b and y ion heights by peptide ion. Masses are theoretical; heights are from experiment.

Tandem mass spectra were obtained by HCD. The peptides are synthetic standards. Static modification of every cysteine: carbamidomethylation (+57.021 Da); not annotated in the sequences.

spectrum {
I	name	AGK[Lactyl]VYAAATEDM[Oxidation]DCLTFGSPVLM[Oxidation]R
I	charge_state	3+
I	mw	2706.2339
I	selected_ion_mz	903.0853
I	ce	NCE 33
mass | norm. int. | Annotation
:-: | :-: | :-:
329.18 | 999 | b3
775.41 | 550 | y7
1023.53 | 420 | y9
175.12 | 356 | y1
922.48 | 348 | y8
631.36 | 323 | y5
428.25 | 211 | b4
662.35 | 189 | b6
718.39 | 141 | y6
804.43 | 123 | b8
733.39 | 122 | b7
591.31 | 110 | b5
435.24 | 98 | y3
322.15 | 62 | y2
1136.61 | 56 | y10
129.07 | 43 | b2
}

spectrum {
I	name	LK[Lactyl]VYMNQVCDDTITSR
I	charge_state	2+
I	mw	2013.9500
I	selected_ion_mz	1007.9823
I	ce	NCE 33
mass | norm. int. | Annotation
:-: | :-: | :-:
314.21 | 999 | b2
413.28 | 452 | b3
577.33 | 395 | y5
175.12 | 270 | y1
692.36 | 253 | y6
363.20 | 147 | y3
262.15 | 135 | y2
807.38 | 79 | y7
476.28 | 63 | y4
}

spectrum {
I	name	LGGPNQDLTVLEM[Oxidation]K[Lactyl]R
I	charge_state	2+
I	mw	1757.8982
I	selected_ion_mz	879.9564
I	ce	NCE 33
mass | norm. int. | Annotation
:-: | :-: | :-:
964.51 | 999 | y7
764.40 | 982 | y5
175.12 | 939 | y1
1192.62 | 735 | y9
863.47 | 558 | y6
1077.60 | 544 | y8
651.31 | 460 | y4
522.27 | 301 | y3
1320.68 | 287 | y10
228.13 | 247 | b3
1434.73 | 220 | y11
682.32 | 206 | b7
439.23 | 203 | b5
766.39 | 141 | y12^2
375.24 | 118 | y2
794.90 | 102 | y13^2
567.29 | 96 | b6
}

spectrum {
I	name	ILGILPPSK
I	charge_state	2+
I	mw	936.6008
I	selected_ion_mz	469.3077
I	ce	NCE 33
mass | norm. int. | Annotation
:-: | :-: | :-:
428.25 | 999 | y4
711.44 | 399 | y7
284.20 | 165 | b3
541.33 | 141 | y5
227.18 | 133 | b2
331.20 | 110 | y3
824.52 | 90 | y8
397.28 | 22 | b4
234.14 | 18 | y2
147.11 | 17 | y1
654.42 | 15 | y6
}

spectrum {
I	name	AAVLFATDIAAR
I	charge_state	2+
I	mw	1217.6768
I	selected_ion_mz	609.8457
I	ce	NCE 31
mass | norm. int. | Annotation
:-: | :-: | :-:
242.15 | 999 | b3
864.46 | 937 | y8
717.39 | 776 | y7
977.54 | 499 | y9
175.12 | 363 | y1
430.28 | 290 | y4
646.35 | 290 | y6
143.08 | 263 | b2
355.23 | 101 | b4
545.30 | 99 | y5
502.30 | 65 | b5
246.16 | 55 | y2
317.19 | 40 | y3
973.54 | 33 | b10
1076.61 | 31 | y10
573.34 | 31 | b6
674.39 | 10 | b7
789.41 | 3 | b8
}

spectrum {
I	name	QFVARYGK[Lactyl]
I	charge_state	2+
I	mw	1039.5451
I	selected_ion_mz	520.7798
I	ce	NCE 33
mass | norm. int. | Annotation
:-: | :-: | :-:
595.32 | 999 | y4
666.36 | 973 | y5
375.20 | 195 | b3
276.13 | 26 | b2
446.24 | 22 | b4
333.68 | 15 | y5^2
298.16 | 7 | y4^2
276.16 | 5 | y2
219.13 | 3 | y1
}